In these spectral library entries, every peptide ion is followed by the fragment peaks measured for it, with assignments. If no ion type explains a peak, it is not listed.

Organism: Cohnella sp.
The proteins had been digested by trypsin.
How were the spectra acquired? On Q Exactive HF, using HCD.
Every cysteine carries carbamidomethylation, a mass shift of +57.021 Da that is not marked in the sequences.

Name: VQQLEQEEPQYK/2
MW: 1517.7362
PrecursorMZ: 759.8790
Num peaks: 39
101.07 19 imm. Q
102.06 11 imm. E
129.10 13 y1-H2O
130.09 9 y1-NH3
136.08 8 imm. Y
147.11 17 y1
200.14 6 a2
211.11 28 b2-NH3
214.16 7 internal-QL-CO
226.12 9 internal-PQ
228.13 84 b2
240.10 7 internal-EQ-H2O
242.15 8 internal-QL
257.13 11 internal-QQ
258.11 7 internal-EQ
310.18 17 y2
339.17 7 b3-NH3
353.18 11 internal-QLE-H2O
356.19 46 b3
371.20 6 internal-QLE
389.18 5 internal-PQY
469.28 11 b4
535.29 100 y4
598.33 7 b5
637.31 19 y10-H2O^2
646.32 13 y10^2
664.33 17 y5
701.34 17 y11-H2O^2
751.36 5 precursor-NH3^2
793.38 24 y6
903.43 6 y7-H2O
904.41 12 y7-NH3
921.43 27 y7
1032.47 6 y8-H2O
1050.47 41 y8
1163.56 39 y9
1273.62 8 y10-H2O
1274.60 20 y10-NH3
1291.62 33 y10
Probability correct: 0.99